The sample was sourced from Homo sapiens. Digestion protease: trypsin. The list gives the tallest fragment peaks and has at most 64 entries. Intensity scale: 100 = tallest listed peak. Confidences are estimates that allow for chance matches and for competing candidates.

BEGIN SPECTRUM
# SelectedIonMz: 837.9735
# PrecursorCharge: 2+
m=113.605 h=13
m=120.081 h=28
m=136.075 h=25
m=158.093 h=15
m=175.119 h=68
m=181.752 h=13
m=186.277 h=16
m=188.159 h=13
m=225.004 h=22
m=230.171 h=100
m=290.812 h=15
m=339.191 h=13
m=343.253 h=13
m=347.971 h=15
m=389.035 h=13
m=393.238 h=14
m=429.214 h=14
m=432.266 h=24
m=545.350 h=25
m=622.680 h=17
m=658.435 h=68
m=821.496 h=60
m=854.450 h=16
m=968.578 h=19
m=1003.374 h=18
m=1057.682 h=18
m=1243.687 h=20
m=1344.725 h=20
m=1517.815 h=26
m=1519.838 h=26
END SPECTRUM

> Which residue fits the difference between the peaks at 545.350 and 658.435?
The gap comes to 113.085. The residue that fits is leucine or isoleucine (L/I), residue mass 113.084.

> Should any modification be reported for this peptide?
Yes; a TMT 6/10/11-plex tag on the N-terminus.

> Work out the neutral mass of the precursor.
1673.932 Da, the result of (m/z minus 1.00728) times 2.

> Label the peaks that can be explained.
175.12 y1+ +R; 854.45 y6+; 1243.69 y9+ +LLY; 1344.73 y10+ +T; 432.27 b2+ +(tmt)-TT; 545.35 b3+ +L; 658.44 b4+ +L; 821.50 b5+ +Y; 158.09 y1-NH3+; 120.08 immonium F; 136.08 immonium Y; 230.17 intact tag

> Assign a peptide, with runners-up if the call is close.
- (tmt)-TTLLYFYQQLR, probability 99%

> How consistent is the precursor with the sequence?
Against the calculated m/z of 837.9745, the error is -1.2 ppm.

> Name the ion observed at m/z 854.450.
The peak at m/z 854.450 is assigned to y6+, which represents the last 6 residues (FYQQLR), charge 1+.

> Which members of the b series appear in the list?
b2, b3, b4 and b5.